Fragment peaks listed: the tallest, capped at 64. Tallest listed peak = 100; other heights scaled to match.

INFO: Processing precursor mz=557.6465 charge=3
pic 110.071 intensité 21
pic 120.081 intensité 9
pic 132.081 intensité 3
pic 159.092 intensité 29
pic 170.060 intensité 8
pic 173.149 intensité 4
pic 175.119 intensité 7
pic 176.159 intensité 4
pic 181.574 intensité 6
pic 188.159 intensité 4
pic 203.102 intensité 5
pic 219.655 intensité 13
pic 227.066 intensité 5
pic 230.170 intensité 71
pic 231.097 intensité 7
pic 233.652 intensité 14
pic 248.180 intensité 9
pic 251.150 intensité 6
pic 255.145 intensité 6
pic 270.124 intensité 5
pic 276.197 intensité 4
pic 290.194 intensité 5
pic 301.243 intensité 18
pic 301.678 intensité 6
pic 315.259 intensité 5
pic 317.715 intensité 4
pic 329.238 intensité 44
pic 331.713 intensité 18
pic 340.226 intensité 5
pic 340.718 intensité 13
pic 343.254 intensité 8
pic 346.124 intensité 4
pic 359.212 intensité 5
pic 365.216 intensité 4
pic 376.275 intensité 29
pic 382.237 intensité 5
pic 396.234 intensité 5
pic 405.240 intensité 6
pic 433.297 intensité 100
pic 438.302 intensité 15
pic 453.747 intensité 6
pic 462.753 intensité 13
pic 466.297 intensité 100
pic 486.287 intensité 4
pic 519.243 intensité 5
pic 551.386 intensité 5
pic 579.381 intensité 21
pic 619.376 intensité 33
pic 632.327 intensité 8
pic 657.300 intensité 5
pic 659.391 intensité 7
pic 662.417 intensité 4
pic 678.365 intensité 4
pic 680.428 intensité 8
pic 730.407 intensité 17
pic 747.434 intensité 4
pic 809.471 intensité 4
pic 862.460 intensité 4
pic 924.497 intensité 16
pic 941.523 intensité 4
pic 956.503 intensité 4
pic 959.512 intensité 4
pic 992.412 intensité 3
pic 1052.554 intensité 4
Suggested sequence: [TMT6plex]-VHLTEDQWGK[TMT6plex] - high, 99%
Elemental formula: C70[13C]8H121N17[15N]2O21
Error: -1.0 ppm
Share of listed intensity explained: 80%
Source protein: E3 ubiquitin-protein ligase TRIM9 (Trim9, Q8C7M3)
Location: 393-402
Taxon: Mus musculus
Order taken from the database: none
Explained peaks:
  376.275 y1
  433.297 y2
  619.376 y3
  747.434 y4
  862.460 y5
  329.238 b1
  466.297 b2
  233.652 b2 2+
  579.381 b3
  290.194 b3 2+
  680.428 b4
  340.718 b4 2+
  809.471 b5
  405.240 b5 2+
  924.497 b6
  462.753 b6 2+
  1052.554 b7
  301.678 y3-NH3 2+
  730.407 y4-NH3
  662.417 b4-H2O
  331.713 b4-H2O 2+
  396.234 b5-H2O 2+
  453.747 b6-H2O 2+
  301.243 a1
  438.302 a2
  551.386 a3
  203.102 int. TE-CO
  231.097 int. TE
  251.150 int. HL
  346.124 int. TED
  110.071 imm H
  159.092 imm W
  230.170 cleaved tag

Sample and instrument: The sample originates from Mus musculus. Recorded for this sample: strain: C57BL/6J background; material: hippocampus; time: postnatal day 20; extract: total proteome (phospho-enrichment flow-through), high-pH reversed-phase fraction; tmt mix: 5 control and 5 Ndr1/2 double knockout hippocampi; fraction: high-pH fraction 4. Cleaved with trypsin. Instrument and fragmentation method: Orbitrap Eclipse, HCD.